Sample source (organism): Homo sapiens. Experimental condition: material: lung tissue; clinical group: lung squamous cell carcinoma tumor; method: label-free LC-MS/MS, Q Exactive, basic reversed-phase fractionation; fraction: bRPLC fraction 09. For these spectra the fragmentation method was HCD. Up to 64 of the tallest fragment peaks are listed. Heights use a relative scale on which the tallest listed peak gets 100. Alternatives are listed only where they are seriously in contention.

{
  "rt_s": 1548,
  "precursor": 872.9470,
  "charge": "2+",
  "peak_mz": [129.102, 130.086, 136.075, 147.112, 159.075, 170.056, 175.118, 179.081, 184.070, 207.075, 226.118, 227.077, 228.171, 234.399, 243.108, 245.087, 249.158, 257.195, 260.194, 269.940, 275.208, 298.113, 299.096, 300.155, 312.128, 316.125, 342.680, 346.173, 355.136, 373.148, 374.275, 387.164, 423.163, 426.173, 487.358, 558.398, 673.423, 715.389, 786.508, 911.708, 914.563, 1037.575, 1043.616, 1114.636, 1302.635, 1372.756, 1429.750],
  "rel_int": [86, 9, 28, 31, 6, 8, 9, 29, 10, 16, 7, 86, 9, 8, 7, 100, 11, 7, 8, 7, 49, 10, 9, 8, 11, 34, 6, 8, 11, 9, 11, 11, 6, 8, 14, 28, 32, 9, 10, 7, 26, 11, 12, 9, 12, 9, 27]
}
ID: (+43.01)-GSGAGGGGSAEQLDALVKK (99%)
Formula: C71H121N23O28
Calculated monoisotopic mass: 1743.8751 Da
Share of listed intensity explained: 75%
Cleavages seen: 13 of 18
Protein match: Glutaredoxin-related protein 5, mitochondrial (GLRX5, Q86SX6)
Taxon: Homo sapiens
Precursor neutral mass: 1743.879 Da
Fragment ions:
129.102 → y1-H2O
130.086 → y1-NH3
147.112 → y1
159.075 → internal SA
170.056 → b2-H2O
227.077 → b3-H2O
228.171 → internal VK
243.108 → internal GAGG
245.087 → b3
257.195 → y2-H2O
275.208 → y2
298.113 → b4-H2O
300.155 → internal LDA
316.125 → b4
355.136 → b5-H2O
373.148 → b5
374.275 → y3
487.358 → y4
558.398 → y5
673.423 → y6
715.389 → y15 2+
786.508 → y7
914.563 → y8
1043.616 → y9
1114.636 → y10
1372.756 → y14
1429.750 → y15